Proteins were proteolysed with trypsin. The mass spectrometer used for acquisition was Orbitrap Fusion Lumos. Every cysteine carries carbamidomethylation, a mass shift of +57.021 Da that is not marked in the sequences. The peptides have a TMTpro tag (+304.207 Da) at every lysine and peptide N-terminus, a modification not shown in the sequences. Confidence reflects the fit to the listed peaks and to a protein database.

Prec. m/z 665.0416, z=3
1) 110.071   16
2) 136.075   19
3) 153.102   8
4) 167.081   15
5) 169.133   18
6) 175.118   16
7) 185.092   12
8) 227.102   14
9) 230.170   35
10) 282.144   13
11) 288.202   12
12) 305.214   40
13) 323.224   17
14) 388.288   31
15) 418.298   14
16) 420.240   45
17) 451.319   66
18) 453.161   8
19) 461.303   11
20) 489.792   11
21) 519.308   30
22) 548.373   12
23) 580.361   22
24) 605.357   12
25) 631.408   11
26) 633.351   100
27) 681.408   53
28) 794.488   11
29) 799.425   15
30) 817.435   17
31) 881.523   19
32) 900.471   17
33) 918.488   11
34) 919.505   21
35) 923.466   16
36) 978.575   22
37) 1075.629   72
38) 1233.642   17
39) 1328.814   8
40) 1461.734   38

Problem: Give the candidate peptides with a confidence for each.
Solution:
- DVNPSTPPSITEK - 99%

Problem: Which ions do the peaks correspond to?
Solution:
167.081 → int. PS-H2O
185.092 → int. PS
282.144 → int. PPS
305.214 → whole tag
420.240 → b1
451.319 → y1
489.792 → y6^2
519.308 → b2
580.361 → y2
605.357 → a3
633.351 → b3
681.408 → y3
794.488 → y4
799.425 → b5-H2O
817.435 → b5
881.523 → y5
900.471 → b6-H2O
918.488 → b6
978.575 → y6
1075.629 → y7

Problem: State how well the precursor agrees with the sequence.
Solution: A theoretical m/z of 665.0414 puts the error at +0.3 ppm.